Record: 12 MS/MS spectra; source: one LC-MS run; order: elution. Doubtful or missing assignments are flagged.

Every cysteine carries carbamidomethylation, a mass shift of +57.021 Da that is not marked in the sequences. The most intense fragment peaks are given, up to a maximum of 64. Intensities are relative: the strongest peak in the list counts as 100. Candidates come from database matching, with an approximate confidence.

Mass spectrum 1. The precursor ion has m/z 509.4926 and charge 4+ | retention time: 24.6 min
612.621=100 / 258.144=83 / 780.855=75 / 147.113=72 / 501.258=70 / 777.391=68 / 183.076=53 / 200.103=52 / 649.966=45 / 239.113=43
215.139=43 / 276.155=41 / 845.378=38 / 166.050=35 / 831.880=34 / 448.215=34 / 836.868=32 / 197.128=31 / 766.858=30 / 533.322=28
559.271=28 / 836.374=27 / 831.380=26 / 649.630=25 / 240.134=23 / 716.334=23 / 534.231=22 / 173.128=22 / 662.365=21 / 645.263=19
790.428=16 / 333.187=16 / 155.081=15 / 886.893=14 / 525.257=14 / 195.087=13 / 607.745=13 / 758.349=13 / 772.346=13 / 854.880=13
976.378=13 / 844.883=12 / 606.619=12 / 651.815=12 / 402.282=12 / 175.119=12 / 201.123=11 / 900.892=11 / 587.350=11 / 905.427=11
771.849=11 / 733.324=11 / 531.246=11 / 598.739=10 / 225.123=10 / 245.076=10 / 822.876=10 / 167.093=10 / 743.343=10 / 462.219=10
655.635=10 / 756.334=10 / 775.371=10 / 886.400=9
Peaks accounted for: y1+ = 147.113 | y2+ = 276.155 | y4+ = 462.219 | y9++ = 531.246 | y11++ = 651.815 | y15+++ = 612.621 | b2+ = 200.103 | b6+ = 733.324 | y2-H2O+ = 258.144 | y14-NH3++ = 836.374 | b2-NH3+ = 183.076 | int. FDRD = 534.231
Assignment: AQFDRDLQARDEQGEEK
Estimated probability: 0.90
Mods: none | Formula: C83H131N27O33 | Monoisotopic mass: 2033.9403 Da | Explained intensity: 30%

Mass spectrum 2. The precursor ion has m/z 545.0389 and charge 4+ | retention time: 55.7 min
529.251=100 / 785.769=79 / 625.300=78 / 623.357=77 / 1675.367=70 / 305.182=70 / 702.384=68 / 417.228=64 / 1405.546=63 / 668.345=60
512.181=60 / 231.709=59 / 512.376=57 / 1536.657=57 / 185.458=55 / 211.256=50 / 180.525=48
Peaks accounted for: y8+ = 702.384 | b4+ = 529.251 | b11++ = 625.300
Assignment: AWRDGRGAHQNIIPASTGAAK
Estimated probability: 0.60

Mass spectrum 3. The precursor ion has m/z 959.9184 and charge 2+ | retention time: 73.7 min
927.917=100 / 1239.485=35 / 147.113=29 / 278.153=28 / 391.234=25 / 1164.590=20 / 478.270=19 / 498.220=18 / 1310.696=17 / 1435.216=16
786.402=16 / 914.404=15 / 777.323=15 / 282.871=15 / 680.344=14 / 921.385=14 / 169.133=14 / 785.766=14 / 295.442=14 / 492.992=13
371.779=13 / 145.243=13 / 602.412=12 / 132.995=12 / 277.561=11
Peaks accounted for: y1+ = 147.113 | y2+ = 278.153 | y3+ = 391.234 | y4+ = 478.270 | y6+ = 680.344 | b8++ = 498.220 | b10+ = 1239.485 | precursor-CH4SO++ = 927.917
Assignment: M[Oxidation]AEQAERYEDMASLMK
Estimated probability: 0.90
Mods: oxidation on M1 | Formula: C78H127N21O29S3 | Monoisotopic mass: 1917.8271 Da | Explained intensity: 52% | From protein: 14-3-3 domain-containing protein (ywhaz, A0A671TNW1) | Taxon: Sparus aurata

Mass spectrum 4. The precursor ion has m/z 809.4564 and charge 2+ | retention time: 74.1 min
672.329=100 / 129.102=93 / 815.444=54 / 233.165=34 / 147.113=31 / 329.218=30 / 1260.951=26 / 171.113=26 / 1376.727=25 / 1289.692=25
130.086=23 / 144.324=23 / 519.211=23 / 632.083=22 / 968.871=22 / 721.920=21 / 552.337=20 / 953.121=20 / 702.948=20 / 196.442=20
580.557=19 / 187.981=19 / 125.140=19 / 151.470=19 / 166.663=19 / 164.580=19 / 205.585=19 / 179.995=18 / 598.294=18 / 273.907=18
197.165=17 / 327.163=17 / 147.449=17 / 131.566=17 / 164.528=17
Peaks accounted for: y1+ = 147.113 | y8+ = 815.444 | y12+ = 1289.692 | y13+ = 1376.727 | b3+ = 329.218 | y1-H2O+ = 129.102 | y1-NH3+ = 130.086
Assignment: KLSPITYPQGLAMAK
Estimated probability: 0.90
Mods: none | Formula: C74H124N18O20S | Monoisotopic mass: 1616.8960 Da | Explained intensity: 30% | From protein: small monomeric GTPase (RAC1, A0A671XWJ7) | Taxon: Sparus aurata

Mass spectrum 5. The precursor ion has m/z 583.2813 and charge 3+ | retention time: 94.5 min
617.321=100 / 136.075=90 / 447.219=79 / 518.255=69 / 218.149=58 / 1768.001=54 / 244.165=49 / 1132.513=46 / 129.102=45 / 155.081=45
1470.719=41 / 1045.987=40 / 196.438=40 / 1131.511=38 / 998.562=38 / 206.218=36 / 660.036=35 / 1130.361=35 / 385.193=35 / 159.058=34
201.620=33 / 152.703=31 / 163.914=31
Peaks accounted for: y2+ = 218.149 | y5+ = 447.219 | y6+ = 518.255 | y7+ = 617.321 | b9+ = 1131.511 | y1-H2O+ = 129.102 | imm(Y) = 136.075 | b9+ iso1 = 1132.513
Assignment: GDYYRYLAEVAGGDAK
Estimated probability: 0.90
Mods: none | Formula: C78H114N20O26 | Monoisotopic mass: 1746.8213 Da | Explained intensity: 48% | From protein: 14-3-3 domain-containing protein (ywhaq, A0A671YPV9) | Taxon: Sparus aurata

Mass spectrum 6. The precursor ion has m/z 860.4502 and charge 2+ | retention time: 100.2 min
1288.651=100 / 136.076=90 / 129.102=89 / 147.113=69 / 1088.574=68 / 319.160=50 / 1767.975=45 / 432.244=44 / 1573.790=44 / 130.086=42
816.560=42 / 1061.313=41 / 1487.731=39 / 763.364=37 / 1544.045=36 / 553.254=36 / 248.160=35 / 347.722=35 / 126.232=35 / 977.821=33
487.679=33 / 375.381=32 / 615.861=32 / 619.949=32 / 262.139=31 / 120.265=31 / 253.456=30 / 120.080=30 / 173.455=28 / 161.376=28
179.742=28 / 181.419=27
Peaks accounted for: y1+ = 147.113 | y2+ = 262.139 | y3+ = 319.160 | y4+ = 432.244 | b10+ = 1288.651 | b13+ = 1573.790 | y1-H2O+ = 129.102 | y1-NH3+ = 130.086 | imm(Y) = 136.076
Assignment: YNQLLRIEEELGDK
Estimated probability: 0.90
Mods: none | Formula: C75H122N20O26 | Monoisotopic mass: 1718.8839 Da | Explained intensity: 41% | From protein: phosphopyruvate hydratase (ENO1, A0A671TQW0) | Taxon: Sparus aurata

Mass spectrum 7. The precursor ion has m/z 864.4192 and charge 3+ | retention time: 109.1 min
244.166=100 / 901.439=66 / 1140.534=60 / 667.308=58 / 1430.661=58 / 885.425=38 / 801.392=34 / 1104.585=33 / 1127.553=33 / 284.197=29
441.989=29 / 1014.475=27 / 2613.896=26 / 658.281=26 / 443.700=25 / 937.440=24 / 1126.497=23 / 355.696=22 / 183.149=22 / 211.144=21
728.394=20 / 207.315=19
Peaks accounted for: y2+ = 244.166 | y7+ = 901.439 | b8+ = 885.425 | b9+ = 1014.475 | b10+ = 1127.553 | b13+ = 1430.661
Assignment: KLEIDNGDELTSDFLYEEVHPK
Estimated probability: 0.90
Mods: none | Formula: C115H175N27O41 | Monoisotopic mass: 2590.2439 Da | Explained intensity: 41% | From protein: Twinfilin-1 (TWF1, A0A671YCK4) | Taxon: Sparus aurata

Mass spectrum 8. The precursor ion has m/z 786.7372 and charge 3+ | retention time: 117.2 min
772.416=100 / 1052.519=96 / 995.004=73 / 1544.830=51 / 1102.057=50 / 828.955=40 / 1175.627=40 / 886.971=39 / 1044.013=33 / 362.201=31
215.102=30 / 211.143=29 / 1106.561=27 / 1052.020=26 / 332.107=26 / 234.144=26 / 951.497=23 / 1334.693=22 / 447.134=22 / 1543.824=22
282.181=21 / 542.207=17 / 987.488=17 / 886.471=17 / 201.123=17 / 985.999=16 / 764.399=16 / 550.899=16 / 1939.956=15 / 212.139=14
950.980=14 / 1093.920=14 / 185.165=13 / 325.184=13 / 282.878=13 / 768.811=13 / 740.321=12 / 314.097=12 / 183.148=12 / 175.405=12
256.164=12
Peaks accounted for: y2+ = 234.144 | y3+ = 362.201 | y9+ = 1106.561 | y13+ = 1543.824 | y13++ = 772.416 | y14++ = 828.955 | y15++ = 886.471 | y16++ = 950.980 | y18++ = 1052.020 | b3+ = 256.164 | y17-NH3++ = 985.999 | int. DSE-H2O = 314.097 | int. PLN = 325.184 | int. DSE = 332.107 | int. DSED = 447.134
Assignment: GVVDSEDLPLNISREMLQQSK
Estimated probability: 0.90
Mods: none | Formula: C99H168N28O36S | Monoisotopic mass: 2357.1897 Da | Explained intensity: 36%

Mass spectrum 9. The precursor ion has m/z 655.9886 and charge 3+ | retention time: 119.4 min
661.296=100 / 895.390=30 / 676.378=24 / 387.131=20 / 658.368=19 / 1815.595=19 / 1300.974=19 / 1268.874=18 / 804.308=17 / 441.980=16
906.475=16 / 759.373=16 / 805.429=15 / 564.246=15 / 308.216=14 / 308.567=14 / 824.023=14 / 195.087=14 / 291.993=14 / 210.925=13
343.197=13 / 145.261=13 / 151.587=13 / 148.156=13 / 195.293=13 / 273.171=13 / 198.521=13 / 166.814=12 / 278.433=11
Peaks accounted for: y4+ = 564.246 | y5+ = 661.296 | y7+ = 895.390 | b2+ = 195.087 | b7+ = 676.378 | b7-H2O+ = 658.368 | b8-H2O+ = 805.429 | b9-H2O+ = 906.475 | int. PCE = 387.131
Assignment: GHTLPLGFTFSFPCEQK
Estimated probability: 0.90
Mods: only the fixed ones | Formula: C91H132N22O25S | Monoisotopic mass: 1964.9455 Da | Explained intensity: 47% | From protein: Phosphotransferase (LOC115594786, A0A671VAU4) | Taxon: Sparus aurata

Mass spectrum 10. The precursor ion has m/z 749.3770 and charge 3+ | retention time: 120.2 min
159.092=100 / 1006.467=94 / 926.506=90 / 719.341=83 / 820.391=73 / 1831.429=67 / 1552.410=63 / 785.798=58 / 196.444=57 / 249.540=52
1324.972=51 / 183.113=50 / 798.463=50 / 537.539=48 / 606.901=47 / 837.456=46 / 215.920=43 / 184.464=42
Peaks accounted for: y7+ = 719.341 | y8+ = 820.391 | y9+ = 1006.467 | imm(W) = 159.092
Assignment: VNSNLETAVQLAWTAGSNNTR
Estimated probability: 0.60

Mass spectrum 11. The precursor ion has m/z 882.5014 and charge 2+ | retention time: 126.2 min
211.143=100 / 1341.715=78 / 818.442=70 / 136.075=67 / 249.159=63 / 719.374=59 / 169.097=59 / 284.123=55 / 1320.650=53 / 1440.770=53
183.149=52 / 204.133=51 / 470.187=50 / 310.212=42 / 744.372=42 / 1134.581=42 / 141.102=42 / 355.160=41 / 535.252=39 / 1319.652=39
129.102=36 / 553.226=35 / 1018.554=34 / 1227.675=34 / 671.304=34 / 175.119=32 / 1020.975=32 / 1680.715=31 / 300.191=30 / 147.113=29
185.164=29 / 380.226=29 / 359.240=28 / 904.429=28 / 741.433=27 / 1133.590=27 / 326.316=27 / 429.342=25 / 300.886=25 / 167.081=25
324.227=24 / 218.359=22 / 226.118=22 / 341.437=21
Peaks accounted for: y1+ = 175.119 | y3+ = 359.240 | y11+ = 1227.675 | y12+ = 1341.715 | y13+ = 1440.770 | b2+ = 211.143 | b3+ = 324.227 | a2+ = 183.149 | int. PIV = 310.212
Assignment: LPIVNNNDELVAIIAR
Estimated probability: 0.90
Mods: none | Formula: C78H134N22O24 | Monoisotopic mass: 1762.9941 Da | Explained intensity: 25% | From protein: Inosine-5'-monophosphate dehydrogenase (IMPDH, A0A671VQF1) | Taxon: Sparus aurata
Probable second peptide in the scan: LYPADADTVVAIMAEGK (2+, m/z 882.45): y1+ = 147.113 | y2+ = 204.133 | y5+ = 535.252 | y7+ = 719.374 | y8+ = 818.442 | y10+ = 1018.554 | y11+ = 1133.590 | y13+ = 1319.652

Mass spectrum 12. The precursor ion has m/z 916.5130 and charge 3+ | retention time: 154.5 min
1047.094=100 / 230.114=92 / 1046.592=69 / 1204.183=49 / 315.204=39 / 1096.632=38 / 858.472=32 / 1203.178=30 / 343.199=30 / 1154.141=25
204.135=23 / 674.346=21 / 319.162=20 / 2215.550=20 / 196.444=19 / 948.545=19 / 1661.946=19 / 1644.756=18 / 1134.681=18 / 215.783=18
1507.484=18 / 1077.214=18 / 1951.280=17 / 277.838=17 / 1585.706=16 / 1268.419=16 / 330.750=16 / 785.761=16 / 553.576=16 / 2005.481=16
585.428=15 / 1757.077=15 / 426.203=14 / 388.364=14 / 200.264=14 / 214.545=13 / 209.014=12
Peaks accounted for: y2+ = 204.135 | y3+ = 319.162 | y7+ = 674.346 | y9+ = 858.472 | y21++ = 1046.592 | y24++ = 1203.178 | b3+ = 230.114 | b4+ = 343.199 | a4+ = 315.204 | y21++ iso1 = 1047.094
Assignment: TGAIVDVPVGVELLGRVVDALGNAIDGK
Estimated probability: 0.90
Mods: none | Formula: C121H207N33O39 | Monoisotopic mass: 2746.5229 Da | Explained intensity: 47% | From protein: ATP synthase subunit alpha (ATP5F1A, A0A671UWY1) | Taxon: Sparus aurata

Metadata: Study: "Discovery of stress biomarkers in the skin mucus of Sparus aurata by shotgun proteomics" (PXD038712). Sample: Sparus aurata. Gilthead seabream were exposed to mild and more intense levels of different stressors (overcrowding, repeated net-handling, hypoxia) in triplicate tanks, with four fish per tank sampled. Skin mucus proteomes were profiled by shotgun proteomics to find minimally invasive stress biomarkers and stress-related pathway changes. Sample conditions: material: skin mucus; treatment: hypoxia. The peptides result from digestion with trypsin. Note that the instrument was Q Exactive.